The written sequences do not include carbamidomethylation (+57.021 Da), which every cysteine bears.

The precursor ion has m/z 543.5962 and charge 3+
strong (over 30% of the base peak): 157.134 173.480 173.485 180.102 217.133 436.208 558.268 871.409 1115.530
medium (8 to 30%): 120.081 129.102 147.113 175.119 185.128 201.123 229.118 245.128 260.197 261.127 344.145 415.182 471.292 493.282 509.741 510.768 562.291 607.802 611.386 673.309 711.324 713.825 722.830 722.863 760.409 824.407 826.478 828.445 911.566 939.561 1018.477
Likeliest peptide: ALDDVPFPTHTQCK (99%)
Mods: only the fixed ones; Chemical formula: C71H109N19O23S; Theoretical neutral mass: 1627.7664 Da; Precursor mass error: +0.2 ppm; Share of listed intensity explained: 65%; Species: Chlamydomonas reinhardtii; Cleavage: one end was not made by the enzyme; Residues whose order the peaks leave open: A1-L2, P8-T9, H10-C13
Annotation: 120.081 Imm-F | 129.102 y1-H2O | 147.113 y1 | 157.134 a2 | 185.128 b2 | 201.123 internal LD-CO | 217.133 internal PF-CO | 229.118 internal LD | 245.128 internal PF | 344.145 internal LDD | 415.182 b4 | 436.208 y7 2+ | 509.741 y8 2+ | 558.268 y9 2+ | 607.802 y10 2+ | 673.309 y5 | 713.825 y12-H2O 2+ | 722.830 y12 2+ | 871.409 y7 | 1018.477 y8 | 1115.530 y9

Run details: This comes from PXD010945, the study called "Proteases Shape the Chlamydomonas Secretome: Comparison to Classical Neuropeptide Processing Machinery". Sampled organism(s): Chlamydomonas reinhardtii. The sample: material: soluble secretome of mating gametes; extract: SDS-PAGE gel slice, tryptic digest. The protease used was trypsin. For these measurements the instrument was Orbitrap Fusion and fragmentation was done by HCD.